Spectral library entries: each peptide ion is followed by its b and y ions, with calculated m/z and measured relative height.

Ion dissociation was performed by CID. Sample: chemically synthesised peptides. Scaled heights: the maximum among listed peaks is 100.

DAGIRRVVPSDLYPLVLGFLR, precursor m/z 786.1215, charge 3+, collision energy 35
335.19	3	b6^2
434.26	6	b8^2
457.79	11	y8^2
492.29	9	y4
513.28	3	b5
526.30	69	b10^2
539.33	3	y9^2
583.82	100	b11^2
595.87	3	y10^2
605.38	17	y5
640.36	11	b12^2
653.38	6	y11^2
669.38	6	b6
704.45	23	y6
721.89	26	b13^2
745.42	9	y13^2
768.45	26	b7
770.42	14	b14^2
817.53	11	y7
826.96	11	b15^2
844.49	3	y15^2
867.52	6	b8
876.49	17	b16^2
914.58	77	y8
922.54	9	y16^2
933.04	6	b17^2
961.55	17	b18^2
964.57	6	b9
1000.59	9	y17^2
1035.08	17	b19^2
1051.60	9	b10
1057.14	9	y18^2
1077.65	20	y9
1085.65	6	y19^2
1091.62	14	b20^2
1166.63	3	b11
1190.73	77	y10

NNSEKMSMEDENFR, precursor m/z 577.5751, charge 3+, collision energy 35
175.12	3	y1
218.62	3	y3^2
283.14	2	y4^2
322.19	12	y2
340.65	8	y5^2
352.66	2	b6^2
396.17	8	b7^2
405.17	9	y6^2
436.23	20	y3
445.17	2	b4
461.69	10	b8^2
470.70	15	y7^2
514.21	19	y8^2
526.21	12	b9^2
565.27	100	y4
643.78	1	y10^2
648.25	10	b11^2
680.30	55	y5
704.30	13	b6
705.27	9	b12^2
708.30	2	y11^2
751.82	6	y12^2
778.80	2	b13^2
791.34	12	b7
809.34	63	y6
922.38	5	b8
940.38	6	y7
1027.41	4	y8
1051.42	1	b9

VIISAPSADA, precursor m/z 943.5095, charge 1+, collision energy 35
460.20	100	y5
484.31	10	b5
531.24	16	y6
581.37	2	b6
618.27	16	y7
668.40	2	b7
731.36	18	y8
739.43	18	b8
854.46	27	b9

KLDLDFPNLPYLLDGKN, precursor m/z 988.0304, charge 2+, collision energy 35
318.18	8	y3
357.21	7	b3
433.20	10	y4
470.30	7	b4
472.25	3	b8^2
528.79	5	b9^2
546.29	10	y5
577.32	1	b10^2
585.32	46	b5
658.85	2	b11^2
659.37	13	y6
695.87	3	y12^2
715.39	9	b12^2
732.39	55	b6
771.93	3	b13^2
822.44	4	y7
829.45	5	b7
857.96	3	b15^2
919.49	89	y8
922.00	11	b16^2
923.98	4	y16^2
943.49	17	b8
1032.57	11	y9
1056.57	87	b9
1146.62	7	y10
1153.63	4	b10
1243.67	100	y11
1316.69	21	b11
1390.74	76	y12
1429.77	28	b12
1505.76	13	y13
1542.86	32	b13
1618.85	12	y14
1657.88	37	b14
1714.91	7	b15
1733.87	7	y15
1846.96	2	y16

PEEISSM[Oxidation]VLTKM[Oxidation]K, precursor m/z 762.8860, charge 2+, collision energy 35
356.15	75	b3
469.23	50	b4
523.29	50	y4
636.37	50	y5
649.84	100	y11^2
689.83	25	b12^2
714.36	50	y12^2
735.44	50	y6
969.51	50	y8
1002.48	25	b9
1056.54	100	y9
1231.62	50	b11